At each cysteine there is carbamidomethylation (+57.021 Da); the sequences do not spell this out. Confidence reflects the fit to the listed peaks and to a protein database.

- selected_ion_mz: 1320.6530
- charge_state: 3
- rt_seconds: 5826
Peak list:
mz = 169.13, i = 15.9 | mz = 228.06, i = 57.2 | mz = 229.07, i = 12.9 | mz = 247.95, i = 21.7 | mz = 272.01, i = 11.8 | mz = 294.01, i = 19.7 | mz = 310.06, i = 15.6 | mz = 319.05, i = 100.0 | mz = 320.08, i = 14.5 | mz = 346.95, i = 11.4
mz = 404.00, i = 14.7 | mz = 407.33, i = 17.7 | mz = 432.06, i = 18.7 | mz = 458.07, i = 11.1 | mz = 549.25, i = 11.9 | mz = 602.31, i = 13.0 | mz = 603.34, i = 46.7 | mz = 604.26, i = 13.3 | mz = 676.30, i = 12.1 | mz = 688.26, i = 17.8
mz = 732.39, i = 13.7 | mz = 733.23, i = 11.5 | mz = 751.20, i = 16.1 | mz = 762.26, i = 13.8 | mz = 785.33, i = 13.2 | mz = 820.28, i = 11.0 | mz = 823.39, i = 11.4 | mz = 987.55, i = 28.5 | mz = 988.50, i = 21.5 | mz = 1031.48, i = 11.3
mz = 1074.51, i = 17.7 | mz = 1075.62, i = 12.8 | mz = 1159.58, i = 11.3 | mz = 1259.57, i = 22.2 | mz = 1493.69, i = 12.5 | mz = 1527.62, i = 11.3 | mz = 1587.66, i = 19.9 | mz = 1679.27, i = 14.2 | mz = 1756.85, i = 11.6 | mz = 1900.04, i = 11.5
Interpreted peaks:
| m/z | ion |
|---|---|
| 294.01 | y2 |
| 407.33 | y3 |
| 603.34 | y5 |
| 732.39 | y6 |
| 987.55 | y9 |
| 1074.51 | y10 |
| 1259.57 | y12 |
| 751.20 | y14^2 |
| 1587.66 | y15 |
| 1900.04 | y18 |
| 1493.69 | y27^2 |
| 247.95 | b2 |
| 319.05 | b3 |
| 432.06 | b4 |
| 1679.27 | b30^2 |
| 604.26 | y5 13C |
| 988.50 | y9 13C |
| 1075.62 | y10 13C |
Proposed sequence: SCALWDLEEDTEYIVHVQAISIQGQSPASEPVLFK 90%
PTMs: only the fixed ones
Formula: C177H271N43O58S
Precursor mass error: +1.8 ppm
Backbone bonds with an ion: 14 of 34
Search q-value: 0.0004
Observed mass: 3958.937 Da

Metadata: Peptides were produced with trypsin as the protease. Fragmentation method: HCD. Expect fragment mass errors of up to 0.5 m/z.